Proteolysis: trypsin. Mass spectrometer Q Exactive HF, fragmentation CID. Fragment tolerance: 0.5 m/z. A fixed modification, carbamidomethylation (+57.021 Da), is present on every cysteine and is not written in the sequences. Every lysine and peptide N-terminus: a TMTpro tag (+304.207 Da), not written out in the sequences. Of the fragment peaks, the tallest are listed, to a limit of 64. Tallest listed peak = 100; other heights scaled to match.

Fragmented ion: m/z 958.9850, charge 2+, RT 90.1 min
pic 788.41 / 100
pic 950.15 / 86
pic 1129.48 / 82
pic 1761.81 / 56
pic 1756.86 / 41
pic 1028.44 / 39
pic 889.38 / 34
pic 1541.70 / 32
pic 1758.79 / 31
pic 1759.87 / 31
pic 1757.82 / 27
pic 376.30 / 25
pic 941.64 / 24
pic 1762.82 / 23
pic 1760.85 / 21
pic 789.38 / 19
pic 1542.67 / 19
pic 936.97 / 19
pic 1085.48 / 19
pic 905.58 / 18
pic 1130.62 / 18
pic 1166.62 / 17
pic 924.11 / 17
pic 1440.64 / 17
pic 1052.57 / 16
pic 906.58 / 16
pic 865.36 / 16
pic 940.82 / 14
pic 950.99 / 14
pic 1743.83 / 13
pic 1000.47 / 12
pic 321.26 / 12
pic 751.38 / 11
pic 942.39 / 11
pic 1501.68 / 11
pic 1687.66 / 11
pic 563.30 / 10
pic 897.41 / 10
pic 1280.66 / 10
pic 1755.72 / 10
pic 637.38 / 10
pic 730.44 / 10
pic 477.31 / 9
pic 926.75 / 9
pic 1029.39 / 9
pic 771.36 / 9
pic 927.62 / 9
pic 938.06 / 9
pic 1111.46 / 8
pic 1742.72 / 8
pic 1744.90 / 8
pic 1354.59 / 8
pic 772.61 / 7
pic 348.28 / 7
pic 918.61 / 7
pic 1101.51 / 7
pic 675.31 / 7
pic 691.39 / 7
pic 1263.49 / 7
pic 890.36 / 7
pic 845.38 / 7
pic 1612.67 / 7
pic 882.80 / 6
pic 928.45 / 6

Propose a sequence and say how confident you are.
1) ATCNNYTPQFQLR (prob. 99%)

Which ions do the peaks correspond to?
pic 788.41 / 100 [y6]
pic 950.15 / 86 [parent-H2O^2]
pic 1129.48 / 82 [b7]
pic 1761.81 / 56 [n/a]
pic 1756.86 / 41 [n/a]
pic 1028.44 / 39 [b6]
pic 889.38 / 34 [y7]
pic 1541.70 / 32 [y12]
pic 1758.79 / 31 [n/a]
pic 1759.87 / 31 [n/a]
pic 1757.82 / 27 [n/a]
pic 376.30 / 25 [b1]
pic 941.64 / 24 [n/a]
pic 1762.82 / 23 [n/a]
pic 1760.85 / 21 [n/a]
pic 789.38 / 19 [y6 iso1]
pic 1542.67 / 19 [y12 iso1]
pic 936.97 / 19 [n/a]
pic 1085.48 / 19 [n/a]
pic 905.58 / 18 [n/a]
pic 1130.62 / 18 [b7 iso1]
pic 1166.62 / 17 [y9]
pic 924.11 / 17 [n/a]
pic 1440.64 / 17 [y11]
pic 1052.57 / 16 [y8]
pic 906.58 / 16 [n/a]
pic 865.36 / 16 [b5]
pic 940.82 / 14 [n/a]
pic 950.99 / 14 [n/a]
pic 1743.83 / 13 [n/a]
pic 1000.47 / 12 [a6]
pic 321.26 / 12 [n/a]
pic 751.38 / 11 [b4]
pic 942.39 / 11 [n/a]
pic 1501.68 / 11 [b10]
pic 1687.66 / 11 [n/a]
pic 563.30 / 10 [y4]
pic 897.41 / 10 [n/a]
pic 1280.66 / 10 [y10]
pic 1755.72 / 10 [n/a]
pic 637.38 / 10 [b3]
pic 730.44 / 10 [n/a]
pic 477.31 / 9 [b2]
pic 926.75 / 9 [n/a]
pic 1029.39 / 9 [b6 iso1]
pic 771.36 / 9 [y6-NH3 or y12^2]
pic 927.62 / 9 [n/a]
pic 938.06 / 9 [n/a]
pic 1111.46 / 8 [b7-H2O]
pic 1742.72 / 8 [b12]
pic 1744.90 / 8 [n/a]
pic 1354.59 / 8 [b9]
pic 772.61 / 7 [n/a]
pic 348.28 / 7 [a1]
pic 918.61 / 7 [n/a]
pic 1101.51 / 7 [a7]
pic 675.31 / 7 [n/a]
pic 691.39 / 7 [y5]
pic 1263.49 / 7 [y10-NH3]
pic 890.36 / 7 [y7 iso1]
pic 845.38 / 7 [n/a]
pic 1612.67 / 7 [b11-NH3]
pic 882.80 / 6 [n/a]
pic 928.45 / 6 [n/a]

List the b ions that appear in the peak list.
b1, b2, b3, b4, b5, b6, b7, b9, b10 and b12.